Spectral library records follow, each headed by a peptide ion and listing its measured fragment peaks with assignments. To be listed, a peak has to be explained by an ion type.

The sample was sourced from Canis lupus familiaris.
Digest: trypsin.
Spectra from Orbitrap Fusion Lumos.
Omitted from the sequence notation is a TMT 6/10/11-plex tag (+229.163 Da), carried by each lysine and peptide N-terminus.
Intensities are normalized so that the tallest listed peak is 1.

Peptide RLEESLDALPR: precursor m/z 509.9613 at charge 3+
<peaks>
102.055 0.066 "imm E"
158.093 0.037 "y1-NH3"
175.119 0.158 "y1"
230.170 0.263 "whole tag"
255.145 0.348 "y2-NH3"
272.172 0.107 "y2"
379.224 0.073 "b4(2+)"
385.256 0.065 "y3"
422.739 0.144 "b5(2+)"
456.293 0.528 "y4"
482.329 0.094 "b2-NH3"
571.320 0.266 "y5"
611.372 0.087 "b3-NH3"
677.381 0.057 "b10(2+)"
684.405 0.103 "y6"
740.411 0.084 "b4-NH3"
771.439 0.107 "y7"
827.449 0.097 "b5-NH3"
1072.584 1.000 "b7"
</peaks>
Confidence: confident

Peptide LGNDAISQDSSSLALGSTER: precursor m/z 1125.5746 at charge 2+
<peaks>
175.119 0.322 "y1"
230.170 0.728 "whole tag"
315.259 0.261 "a1"
343.254 0.392 "b1"
514.321 0.141 "b3"
629.347 1.000 "b4"
700.383 0.511 "b5"
733.386 0.151 "y7"
846.476 0.139 "y8"
900.498 0.186 "b7"
1107.564 0.998 "y11"
1143.585 0.261 "b9"
1404.688 0.168 "b12"
1437.681 0.501 "y14"
1621.805 0.447 "y16"
1907.883 0.148 "y19"
</peaks>
Confidence: confident